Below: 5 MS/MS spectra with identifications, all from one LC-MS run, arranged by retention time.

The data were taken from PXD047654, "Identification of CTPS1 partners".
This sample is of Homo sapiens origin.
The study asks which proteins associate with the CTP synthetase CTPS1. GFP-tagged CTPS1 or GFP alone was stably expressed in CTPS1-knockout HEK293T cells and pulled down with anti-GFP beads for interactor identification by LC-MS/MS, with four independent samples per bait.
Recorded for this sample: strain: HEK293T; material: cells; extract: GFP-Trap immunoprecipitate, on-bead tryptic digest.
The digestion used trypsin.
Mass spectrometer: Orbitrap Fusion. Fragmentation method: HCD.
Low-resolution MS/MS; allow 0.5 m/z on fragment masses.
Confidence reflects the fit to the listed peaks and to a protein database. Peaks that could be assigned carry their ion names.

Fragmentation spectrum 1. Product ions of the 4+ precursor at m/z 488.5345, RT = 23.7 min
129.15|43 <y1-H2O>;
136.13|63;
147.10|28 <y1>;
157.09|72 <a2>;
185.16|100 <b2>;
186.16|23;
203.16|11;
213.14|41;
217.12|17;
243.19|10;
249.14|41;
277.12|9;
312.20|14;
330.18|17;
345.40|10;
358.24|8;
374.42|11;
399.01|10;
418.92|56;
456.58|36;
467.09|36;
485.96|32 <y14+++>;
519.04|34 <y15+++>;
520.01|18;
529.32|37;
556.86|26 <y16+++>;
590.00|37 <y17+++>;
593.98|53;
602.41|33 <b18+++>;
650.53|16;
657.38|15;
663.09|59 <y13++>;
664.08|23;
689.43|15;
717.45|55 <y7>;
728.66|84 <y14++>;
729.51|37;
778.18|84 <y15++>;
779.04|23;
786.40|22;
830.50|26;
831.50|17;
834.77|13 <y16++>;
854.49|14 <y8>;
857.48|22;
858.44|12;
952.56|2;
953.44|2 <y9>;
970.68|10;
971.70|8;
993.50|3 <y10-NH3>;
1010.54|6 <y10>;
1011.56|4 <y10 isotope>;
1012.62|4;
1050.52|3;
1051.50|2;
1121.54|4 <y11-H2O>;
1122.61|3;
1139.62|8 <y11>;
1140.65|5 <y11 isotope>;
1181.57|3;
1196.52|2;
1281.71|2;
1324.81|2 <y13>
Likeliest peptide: ALVIVMGKEGVHGGTLNKK, near certain
Explained intensity: 49%
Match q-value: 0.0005
Order taken from the database: A1-L2, G7-K8, G13-K18

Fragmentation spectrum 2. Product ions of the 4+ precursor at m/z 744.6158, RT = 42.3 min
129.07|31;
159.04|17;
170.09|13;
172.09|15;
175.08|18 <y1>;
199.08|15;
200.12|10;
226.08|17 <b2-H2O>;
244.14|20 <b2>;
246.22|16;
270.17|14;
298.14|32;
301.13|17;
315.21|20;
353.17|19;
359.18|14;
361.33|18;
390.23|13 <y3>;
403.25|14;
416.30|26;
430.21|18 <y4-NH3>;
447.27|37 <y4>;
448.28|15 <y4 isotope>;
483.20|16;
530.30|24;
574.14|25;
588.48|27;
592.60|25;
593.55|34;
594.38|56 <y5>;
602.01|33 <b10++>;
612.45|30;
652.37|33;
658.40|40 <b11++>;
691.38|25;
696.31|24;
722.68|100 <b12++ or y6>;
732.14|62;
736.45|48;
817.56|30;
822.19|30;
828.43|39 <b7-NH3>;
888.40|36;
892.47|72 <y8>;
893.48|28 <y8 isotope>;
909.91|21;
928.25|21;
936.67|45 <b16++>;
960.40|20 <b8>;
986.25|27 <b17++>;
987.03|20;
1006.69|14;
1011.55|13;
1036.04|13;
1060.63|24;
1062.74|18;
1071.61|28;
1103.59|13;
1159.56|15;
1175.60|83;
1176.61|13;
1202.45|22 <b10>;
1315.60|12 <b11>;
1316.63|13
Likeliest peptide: ENPRNFSDNQLQEGKNVIGLQM[Oxidation]GTNR, very likely
Explained intensity: 37%
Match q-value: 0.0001
Order taken from the database: E1-N2, P3-D8, N9-Q10, Q12-N16, G19-Q21, T24-N25

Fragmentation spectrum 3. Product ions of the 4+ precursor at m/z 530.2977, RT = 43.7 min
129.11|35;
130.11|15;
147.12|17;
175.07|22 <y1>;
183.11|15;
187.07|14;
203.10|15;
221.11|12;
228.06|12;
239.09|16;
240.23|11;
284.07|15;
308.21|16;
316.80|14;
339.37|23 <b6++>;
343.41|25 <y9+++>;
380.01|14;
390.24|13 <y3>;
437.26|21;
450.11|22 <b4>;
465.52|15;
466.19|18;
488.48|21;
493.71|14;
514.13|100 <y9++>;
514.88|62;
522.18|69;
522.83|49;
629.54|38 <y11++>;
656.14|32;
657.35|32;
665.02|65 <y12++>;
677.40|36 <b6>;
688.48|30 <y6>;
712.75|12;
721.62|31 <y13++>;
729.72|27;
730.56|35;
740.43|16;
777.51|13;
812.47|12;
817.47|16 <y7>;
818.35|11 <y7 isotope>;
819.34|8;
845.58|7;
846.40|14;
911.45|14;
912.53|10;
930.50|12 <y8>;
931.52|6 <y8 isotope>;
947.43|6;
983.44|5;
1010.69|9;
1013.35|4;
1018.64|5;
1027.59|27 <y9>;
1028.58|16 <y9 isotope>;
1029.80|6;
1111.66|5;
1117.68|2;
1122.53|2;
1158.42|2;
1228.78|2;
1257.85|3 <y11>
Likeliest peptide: IQHAVQLATEPLEKAVQSR, near certain
Explained intensity: 39%
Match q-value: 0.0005
Order taken from the database: I1-A4, V5-Q6, T9-E10, K14-V16, Q17-S18

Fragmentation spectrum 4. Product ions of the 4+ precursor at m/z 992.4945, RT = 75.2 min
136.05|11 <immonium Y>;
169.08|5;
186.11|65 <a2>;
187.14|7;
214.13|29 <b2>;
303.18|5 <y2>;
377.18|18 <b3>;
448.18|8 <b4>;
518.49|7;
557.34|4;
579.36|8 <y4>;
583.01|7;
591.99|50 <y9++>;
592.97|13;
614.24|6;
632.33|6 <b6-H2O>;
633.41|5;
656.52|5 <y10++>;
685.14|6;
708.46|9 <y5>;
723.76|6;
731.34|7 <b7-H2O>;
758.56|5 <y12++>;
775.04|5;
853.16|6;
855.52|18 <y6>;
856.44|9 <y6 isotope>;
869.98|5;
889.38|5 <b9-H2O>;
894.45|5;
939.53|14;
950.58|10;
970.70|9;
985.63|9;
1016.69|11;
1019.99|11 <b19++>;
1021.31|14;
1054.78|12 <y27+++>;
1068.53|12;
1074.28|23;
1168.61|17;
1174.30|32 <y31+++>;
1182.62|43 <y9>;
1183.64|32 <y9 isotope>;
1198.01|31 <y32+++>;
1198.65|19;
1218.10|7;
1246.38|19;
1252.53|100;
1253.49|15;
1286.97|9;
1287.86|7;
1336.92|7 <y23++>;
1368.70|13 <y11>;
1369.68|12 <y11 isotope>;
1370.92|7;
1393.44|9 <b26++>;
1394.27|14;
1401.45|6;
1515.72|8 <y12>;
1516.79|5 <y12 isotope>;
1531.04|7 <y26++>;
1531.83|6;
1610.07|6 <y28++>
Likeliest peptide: NVYATTVGTPYKGGNLYHTDVSLFGEPTEFEYLRK, near certain
Explained intensity: 54%
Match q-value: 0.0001
Order taken from the database: N1-V2, T5-V7, P10-K12, G13-T19, D20-L23, P27-E29, Y32-L33, R34-K35

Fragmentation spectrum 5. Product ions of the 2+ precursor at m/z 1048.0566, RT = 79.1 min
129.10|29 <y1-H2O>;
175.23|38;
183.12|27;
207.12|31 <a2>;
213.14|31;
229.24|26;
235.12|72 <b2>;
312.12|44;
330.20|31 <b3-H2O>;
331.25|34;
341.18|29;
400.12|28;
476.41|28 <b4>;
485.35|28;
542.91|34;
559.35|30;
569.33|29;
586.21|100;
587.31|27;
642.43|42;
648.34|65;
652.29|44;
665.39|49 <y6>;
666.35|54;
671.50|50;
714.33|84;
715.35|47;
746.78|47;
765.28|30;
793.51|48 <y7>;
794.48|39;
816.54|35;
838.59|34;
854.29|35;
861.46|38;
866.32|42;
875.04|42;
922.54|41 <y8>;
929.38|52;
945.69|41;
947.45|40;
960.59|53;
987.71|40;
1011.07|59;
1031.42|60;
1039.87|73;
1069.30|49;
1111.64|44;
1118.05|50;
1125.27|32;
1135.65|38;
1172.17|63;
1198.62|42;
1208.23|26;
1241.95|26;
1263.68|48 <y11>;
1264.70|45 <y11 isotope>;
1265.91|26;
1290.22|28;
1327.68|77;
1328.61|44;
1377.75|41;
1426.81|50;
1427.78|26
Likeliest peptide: AYIQENLELVEKGFSNLK, very likely
Explained intensity: 15%
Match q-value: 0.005
Order taken from the database: A1-Y2, I3-Q4, E5-L7, E8-V10, G13-K18